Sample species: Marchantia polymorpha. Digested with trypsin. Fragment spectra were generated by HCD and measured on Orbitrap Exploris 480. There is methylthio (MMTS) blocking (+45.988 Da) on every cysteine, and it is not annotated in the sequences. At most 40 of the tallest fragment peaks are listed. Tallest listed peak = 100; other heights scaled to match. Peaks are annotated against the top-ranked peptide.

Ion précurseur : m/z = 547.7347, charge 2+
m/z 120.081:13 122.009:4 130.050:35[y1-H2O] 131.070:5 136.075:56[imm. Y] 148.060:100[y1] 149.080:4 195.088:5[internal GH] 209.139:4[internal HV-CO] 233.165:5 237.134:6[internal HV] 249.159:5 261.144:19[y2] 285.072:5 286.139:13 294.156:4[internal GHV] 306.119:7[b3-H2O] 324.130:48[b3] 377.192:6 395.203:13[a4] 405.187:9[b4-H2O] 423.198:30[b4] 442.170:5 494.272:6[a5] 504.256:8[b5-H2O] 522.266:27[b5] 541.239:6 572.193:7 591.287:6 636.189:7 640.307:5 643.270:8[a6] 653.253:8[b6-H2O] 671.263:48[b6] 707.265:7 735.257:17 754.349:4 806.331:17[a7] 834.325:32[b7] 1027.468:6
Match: EGHVVCYLE
Reliability: high
Other possibilities: none
PTMs: only the fixed ones; Formula: C47H71N11O15S2; Calculated mass: 1093.4573 Da; Explained intensity: 79%; Bond coverage: 6 of 8; Specificity: one end was not made by the enzyme